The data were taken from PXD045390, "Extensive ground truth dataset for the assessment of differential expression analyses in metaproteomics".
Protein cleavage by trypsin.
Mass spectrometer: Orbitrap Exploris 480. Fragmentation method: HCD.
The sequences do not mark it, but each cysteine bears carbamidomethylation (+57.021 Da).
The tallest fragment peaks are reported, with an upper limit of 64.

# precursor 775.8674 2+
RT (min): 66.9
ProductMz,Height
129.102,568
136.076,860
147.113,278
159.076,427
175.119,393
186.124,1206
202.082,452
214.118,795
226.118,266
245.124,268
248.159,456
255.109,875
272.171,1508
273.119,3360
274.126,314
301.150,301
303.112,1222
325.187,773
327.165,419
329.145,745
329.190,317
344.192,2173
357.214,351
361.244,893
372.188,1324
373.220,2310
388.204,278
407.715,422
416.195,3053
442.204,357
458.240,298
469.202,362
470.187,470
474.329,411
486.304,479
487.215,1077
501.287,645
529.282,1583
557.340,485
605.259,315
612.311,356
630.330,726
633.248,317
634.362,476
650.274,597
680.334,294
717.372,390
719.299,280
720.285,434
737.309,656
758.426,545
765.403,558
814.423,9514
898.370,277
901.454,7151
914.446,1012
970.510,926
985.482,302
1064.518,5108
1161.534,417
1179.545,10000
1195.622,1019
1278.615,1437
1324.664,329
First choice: ASNVDYSPCAITPR
ID confidence: secure, 99%
Mods: only the fixed ones
Monoisotopic mass: 1549.7195 Da
Mass error: +0.5 ppm
Share of listed intensity explained: 74%
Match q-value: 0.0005
Stretches of unproven order: A1-S2
Fragment assignments: [(136.076, "immonium Y"), (159.076, "b2+"), (175.119, "y1+"), (186.124, "int NV-CO"), (202.082, "int SN"), (214.118, "int NV"), (245.124, "a3+"), (255.109, "b3-H2O+"), (272.171, "y2+"), (273.119, "b3+"), (301.150, "int SNV"), (329.145, "int NVD"), (344.192, "a4+"), (372.188, "b4+"), (373.220, "y3+"), (407.715, "y7++"), (469.202, "b5-H2O+"), (470.187, "b5-NH3+"), (486.304, "y4+"), (487.215, "b5+"), (557.340, "y5+"), (633.248, "b6-NH3+"), (650.274, "b6+"), (717.372, "y6+"), (719.299, "b7-H2O+"), (720.285, "b7-NH3+"), (737.309, "b7+"), (814.423, "y7+"), (901.454, "y8+"), (1064.518, "y9+"), (1161.534, "y10-H2O+"), (1179.545, "y10+"), (1278.615, "y11+")]